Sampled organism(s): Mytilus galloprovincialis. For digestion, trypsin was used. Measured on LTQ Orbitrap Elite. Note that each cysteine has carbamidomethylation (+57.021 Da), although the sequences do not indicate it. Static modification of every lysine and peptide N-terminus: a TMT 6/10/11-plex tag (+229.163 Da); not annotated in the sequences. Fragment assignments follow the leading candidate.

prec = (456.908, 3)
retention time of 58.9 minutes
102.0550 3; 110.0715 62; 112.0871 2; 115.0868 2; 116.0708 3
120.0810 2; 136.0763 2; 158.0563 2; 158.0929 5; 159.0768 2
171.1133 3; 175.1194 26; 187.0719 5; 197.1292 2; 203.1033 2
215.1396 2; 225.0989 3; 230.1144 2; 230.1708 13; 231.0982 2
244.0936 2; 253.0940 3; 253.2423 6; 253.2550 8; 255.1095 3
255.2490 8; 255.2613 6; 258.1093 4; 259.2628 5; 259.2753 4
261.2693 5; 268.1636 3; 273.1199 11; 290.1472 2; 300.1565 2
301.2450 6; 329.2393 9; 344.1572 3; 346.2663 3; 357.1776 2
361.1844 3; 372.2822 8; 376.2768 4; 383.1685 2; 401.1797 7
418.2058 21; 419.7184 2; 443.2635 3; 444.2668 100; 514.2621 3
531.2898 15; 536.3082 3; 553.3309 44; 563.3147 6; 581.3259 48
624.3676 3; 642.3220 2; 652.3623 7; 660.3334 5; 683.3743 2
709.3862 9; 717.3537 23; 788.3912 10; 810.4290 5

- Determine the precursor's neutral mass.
  1367.702 Da, from (m/z − 1.00728) × 3.

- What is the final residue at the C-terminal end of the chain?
  R, arginine.

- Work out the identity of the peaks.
  175.12: y(1)
290.15: y(2)
361.18: y(3)
418.21: y(4)
531.29: y(5)
660.33: y(6)
717.35: y(7)
788.39: y(8)
329.24: b(1)
444.27: b(2)
581.33: b(3)
652.36: b(4)
709.39: b(5)
419.72: b(6)²⁺
158.09: y(1)-NH3
273.12: y(2)-NH3
344.16: y(3)-NH3
401.18: y(4)-NH3
514.26: y(5)-NH3
642.32: y(6)-H2O
563.31: b(3)-H2O
301.25: a(1)
553.33: a(3)
624.37: a(4)
159.08: GE-CO internal
171.11: LG internal
187.07: GE internal
225.10: DH-CO internal
244.09: GAD internal
253.09: DH internal
258.11: AGE internal
300.16: GEL internal
357.18: GELG internal
102.06: E immonium
110.07: H immonium
112.09: R-NH3 immonium
230.17: intact tag

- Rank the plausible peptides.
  {"VDHAGELGADR": 0.99}